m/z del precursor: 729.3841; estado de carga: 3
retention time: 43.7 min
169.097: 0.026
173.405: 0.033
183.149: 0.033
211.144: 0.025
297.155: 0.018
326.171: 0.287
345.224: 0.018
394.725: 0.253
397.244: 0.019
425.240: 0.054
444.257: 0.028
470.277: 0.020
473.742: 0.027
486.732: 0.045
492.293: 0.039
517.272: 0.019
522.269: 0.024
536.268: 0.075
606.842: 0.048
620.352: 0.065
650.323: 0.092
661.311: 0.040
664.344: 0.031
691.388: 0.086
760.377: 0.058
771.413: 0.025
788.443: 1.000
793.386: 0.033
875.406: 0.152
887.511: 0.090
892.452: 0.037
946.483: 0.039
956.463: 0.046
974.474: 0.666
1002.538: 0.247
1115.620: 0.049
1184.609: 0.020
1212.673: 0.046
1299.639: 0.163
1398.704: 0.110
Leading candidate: FQTHFVDVPIDVPAQFLGR
Probability correct: 99%
Mods: none
Chemical formula: C103H152N26O27
Mass error: -0.7 ppm
Matched intensity: 93%
Bonds covered: 12 of 18
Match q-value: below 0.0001
Species: Ferrimicrobium acidiphilum
Measured neutral mass: 2185.130 Da
Residues whose order the peaks leave open: F1-F5, L17-R19
Assignments: 169.097 (int(PA)) | 183.149 (int(PI-CO)) | 211.144 (int(PI)) | 297.155 (int(PAQ)) | 326.171 (int(PID)) | 345.224 (y3) | 394.725 (y7 2+) | 425.240 (int(DVPI)) | 444.257 (y8 2+) | 492.293 (y4) | 536.268 (b9 2+) | 606.842 (y11 2+) | 620.352 (y5) | 650.323 (b11 2+) | 661.311 (b5) | 691.388 (y6) | 760.377 (b6) | 771.413 (y7-NH3) | 788.443 (y7) | 875.406 (b7) | 887.511 (y8) | 946.483 (a8) | 956.463 (b8-H2O) | 974.474 (b8) | 1002.538 (y9) | 1115.620 (y10) | 1184.609 (b10) | 1212.673 (y11) | 1299.639 (b11) | 1398.704 (b12)

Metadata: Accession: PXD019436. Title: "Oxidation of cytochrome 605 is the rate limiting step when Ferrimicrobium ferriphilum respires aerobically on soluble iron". In terms of species, the sample is from Ferrimicrobium acidiphilum DSM 19497. Digestion: trypsin. Fragmentation was carried out by HCD, with Orbitrap Fusion as the instrument.